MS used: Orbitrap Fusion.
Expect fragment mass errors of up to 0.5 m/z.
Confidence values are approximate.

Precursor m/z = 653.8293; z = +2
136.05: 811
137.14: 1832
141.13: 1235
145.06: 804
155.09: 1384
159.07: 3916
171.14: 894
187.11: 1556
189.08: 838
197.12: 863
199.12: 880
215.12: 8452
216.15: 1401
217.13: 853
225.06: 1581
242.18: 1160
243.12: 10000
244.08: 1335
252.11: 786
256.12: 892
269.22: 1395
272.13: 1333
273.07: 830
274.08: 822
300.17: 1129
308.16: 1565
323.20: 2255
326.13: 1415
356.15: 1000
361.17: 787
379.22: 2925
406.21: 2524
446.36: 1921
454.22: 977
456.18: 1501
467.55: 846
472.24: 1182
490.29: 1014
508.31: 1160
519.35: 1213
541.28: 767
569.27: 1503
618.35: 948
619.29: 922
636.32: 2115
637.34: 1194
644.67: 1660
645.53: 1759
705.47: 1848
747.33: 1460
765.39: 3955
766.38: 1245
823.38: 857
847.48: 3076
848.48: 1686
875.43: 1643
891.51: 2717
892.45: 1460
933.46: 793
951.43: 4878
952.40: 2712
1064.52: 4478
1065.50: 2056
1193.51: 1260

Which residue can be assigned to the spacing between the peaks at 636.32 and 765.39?
A residue mass of 129.04, that of glutamate (E), matches the observed gap of 129.07.

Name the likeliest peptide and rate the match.
IELWEQEHSK(+8) [almost certain, 99%]

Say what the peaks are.
137.14 [y1-H2O+] | 155.09 [y1+] | 159.07 [Imm-W] | 215.12 [a2+] | 225.06 [b2-H2O+ or y2-NH3+] | 242.18 [y2+] | 243.12 [b2+] | 356.15 [b3+] | 361.17 [y3-H2O+] | 379.22 [y3+] | 490.29 [y4-H2O+] | 508.31 [y4+] | 618.35 [y5-H2O+] | 636.32 [y5+] | 747.33 [y6-H2O+] | 765.39 [y6+] | 766.38 [y6+ isotope] | 933.46 [y7-H2O+] | 951.43 [y7+] | 952.40 [y7+ isotope] | 1064.52 [y8+] | 1193.51 [y9+]

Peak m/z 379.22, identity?
The peak at m/z 379.22 is y3+: the last 3 residues (HSK), charge 1+.

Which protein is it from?
Protein regulator of cytokinesis 1 (PRC1, O43663), residues 410 to 419.

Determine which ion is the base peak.
The signal at m/z 243.12 is annotated b2+: the first 2 residues (IE), charge 1+.